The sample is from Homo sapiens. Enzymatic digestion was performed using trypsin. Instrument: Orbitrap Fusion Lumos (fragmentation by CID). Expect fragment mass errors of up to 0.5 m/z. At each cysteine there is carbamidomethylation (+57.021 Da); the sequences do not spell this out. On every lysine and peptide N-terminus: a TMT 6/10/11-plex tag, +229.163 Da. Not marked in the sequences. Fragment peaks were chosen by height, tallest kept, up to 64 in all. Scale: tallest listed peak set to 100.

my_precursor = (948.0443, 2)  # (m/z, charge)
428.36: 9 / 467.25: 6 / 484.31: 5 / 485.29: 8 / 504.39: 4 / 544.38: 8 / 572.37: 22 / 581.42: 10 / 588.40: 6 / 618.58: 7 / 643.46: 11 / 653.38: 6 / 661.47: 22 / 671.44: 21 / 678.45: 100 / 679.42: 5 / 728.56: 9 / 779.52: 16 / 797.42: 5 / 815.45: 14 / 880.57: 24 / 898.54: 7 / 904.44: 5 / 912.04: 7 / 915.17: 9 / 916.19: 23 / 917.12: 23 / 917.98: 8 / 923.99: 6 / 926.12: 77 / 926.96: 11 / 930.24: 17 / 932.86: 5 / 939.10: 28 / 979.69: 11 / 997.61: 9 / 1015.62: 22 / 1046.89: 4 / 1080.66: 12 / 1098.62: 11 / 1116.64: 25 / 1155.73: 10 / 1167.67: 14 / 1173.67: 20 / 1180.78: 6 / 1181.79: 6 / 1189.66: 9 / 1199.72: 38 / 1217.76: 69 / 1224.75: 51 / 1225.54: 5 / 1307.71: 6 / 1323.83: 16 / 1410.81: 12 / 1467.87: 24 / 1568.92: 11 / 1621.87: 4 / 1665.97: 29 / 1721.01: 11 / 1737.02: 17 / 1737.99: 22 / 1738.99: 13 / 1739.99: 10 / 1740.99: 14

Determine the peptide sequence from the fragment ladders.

The precursor, m/z 948.0443 with charge state 2+, has neutral mass 1894.074 Da.

In the y series, reading runs from the C-terminus and begins at water plus a proton (19.018):
y ion 484.31: +465.29 = a gap, not read here
y ion 581.42: +97.11 = P
y ion 678.45: +97.03 = P
y ion 779.52: +101.07 = T
y ion 880.57: +101.05 = T
y ion 979.69: +99.12 = V
y ion 1080.66: +100.97 = T
y ion 1167.67: +87.01 = S
y ion 1224.75: +57.08 = G
y ion 1323.83: +99.08 = V
y ion 1410.81: +86.98 = S
y ion 1467.87: +57.06 = G
y ion 1568.92: +101.05 = T
What remains between the final y ion and the whole peptide (MH+)? 326.16 = P with the terminal +229.16

b series, read from the N-terminus, beginning at a proton (1.007):
b2 428.36: +427.35 = a gap that could be P + T, or V + V, after taking off the terminal +229.16
b3 485.29: +56.93 = G
b4 572.37: +87.08 = S
b5 671.44: +99.07 = V
b6 728.56: +57.12 = G
b7 815.45: +86.89 = S
b9 1015.62: +200.17 = a gap that could be A + E, or L/I + S, or T + V
b10 1116.64: +101.02 = T
b11 1217.76: +101.12 = T
b ion 1621.87: +404.11 = a gap, not read here
b ion 1721.01: +99.14 = V
Step from the last b ion to MH+ less water: 156.06 = R

Joining the ladders at b 1621.87 and y 484.31: 210.09 = a gap that could be L/I + P

Combined: PTGSVGSTVTTPP[210.09 Da]VR. These steps give only the mass of each gap.

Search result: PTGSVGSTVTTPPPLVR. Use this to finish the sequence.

210.09: PL, 210.137 by calculation
The peptide's calculated mass is 1894.073 Da.

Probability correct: 99%
Peak identities:
y4	484.31
y5	581.42
y6	678.45
y7	779.52
y8	880.57
y9	979.69
y10	1080.66
y11	1167.67
y12	1224.75
y13	1323.83
y14	1410.81
y15	1467.87
y16	1568.92
b2	428.36
b3	485.29
b4	572.37
b5	671.44
b6	728.56
b7	815.45
b9	1015.62
b10	1116.64
b11	1217.76
b15	1621.87
b16	1721.01
y6-NH3	661.47
b5-H2O	653.38
b7-H2O	797.42
b8-H2O	898.54
b9-H2O	997.61
b10-H2O	1098.62
b11-H2O	1199.72
a4	544.38
a5	643.46
a11	1189.66
precursor-H2O²⁺	939.10
y6 M+1	679.42